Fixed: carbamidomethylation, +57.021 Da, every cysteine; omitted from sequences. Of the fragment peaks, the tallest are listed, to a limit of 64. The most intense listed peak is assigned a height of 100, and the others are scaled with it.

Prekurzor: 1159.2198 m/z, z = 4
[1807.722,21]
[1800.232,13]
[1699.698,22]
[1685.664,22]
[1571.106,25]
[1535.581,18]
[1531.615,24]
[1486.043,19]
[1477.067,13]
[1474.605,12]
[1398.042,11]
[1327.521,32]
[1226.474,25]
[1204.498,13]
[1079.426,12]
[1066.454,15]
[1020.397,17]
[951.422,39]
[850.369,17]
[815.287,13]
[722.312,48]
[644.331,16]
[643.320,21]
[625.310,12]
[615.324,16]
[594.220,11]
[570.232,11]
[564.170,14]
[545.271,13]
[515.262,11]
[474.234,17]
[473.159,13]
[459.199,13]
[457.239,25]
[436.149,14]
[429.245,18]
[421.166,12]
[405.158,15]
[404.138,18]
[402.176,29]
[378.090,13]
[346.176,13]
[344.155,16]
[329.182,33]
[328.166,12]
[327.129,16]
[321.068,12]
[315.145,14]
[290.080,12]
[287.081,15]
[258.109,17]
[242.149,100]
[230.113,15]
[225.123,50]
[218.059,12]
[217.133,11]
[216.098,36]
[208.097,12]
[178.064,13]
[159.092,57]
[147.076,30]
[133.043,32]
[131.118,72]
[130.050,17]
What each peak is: 130.050 -> y1-NH3, 133.043 -> Imm-C(cam), 147.076 -> y1, 159.092 -> Imm-W, 216.098 -> internal-QS, 218.059 -> internal-GC, 225.123 -> b2-NH3, 230.113 -> internal-TQ, 242.149 -> b2, 258.109 -> y2-H2O, 290.080 -> internal-CE, 315.145 -> internal-GAW, 321.068 -> internal-CC, 328.166 -> internal-PFT-H2O, 329.182 -> b3, 344.155 -> internal-QSGA, 346.176 -> internal-PFT, 378.090 -> internal-GCC, 402.176 -> internal-SGAW, 404.138 -> internal-WGC, 405.158 -> internal-CPF, 429.245 -> a5, 436.149 -> y3, 457.239 -> b5, 459.199 -> internal-QAVC, 474.234 -> internal-PFTQ, 545.271 -> internal-PFTQA, 564.170 -> internal-WGCC, 594.220 -> y5, 615.324 -> a6, 625.310 -> b6-H2O, 643.320 -> b6, 722.312 -> y6, 850.369 -> y7, 951.422 -> y8, 1020.397 -> b9, 1066.454 -> y9, 1226.474 -> y10, 1327.521 -> y11, 1474.605 -> y12, 1477.067 -> y24-H2O++, 1486.043 -> y24++, 1531.615 -> y13, 1535.581 -> y25++, 1571.106 -> y26++, 1685.664 -> y28++, 1699.698 -> y15, 1807.722 -> y30++
Top candidate: LQSGAWGCCPFTQAVCCEDHIHCCPAGFTCDTQKGTCEQ
Estimated confidence: strong
PTMs: only the fixed ones | Chemical formula: C188H281N57O65S8 | Precursor error: +6.5 ppm | Explained intensity: 80% | Order not shown by the fragments: L1-Q2, G4-A5, G7-C9, P10-F11, T12-Q13, C16-C24, P25-A26, G35-T36, C37-E38

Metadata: The sample analysed here came from Homo sapiens. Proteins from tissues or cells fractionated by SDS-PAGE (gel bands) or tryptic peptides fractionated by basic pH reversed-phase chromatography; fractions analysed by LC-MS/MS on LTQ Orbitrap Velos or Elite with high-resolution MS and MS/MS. The sample: clinical group: histologically normal; time: fetal; material: heart; extract: basic reversed-phase peptide fractionation; method: basic reversed-phase fractionation, LTQ Orbitrap Elite; fraction: 06. Note that fragmentation was by HCD.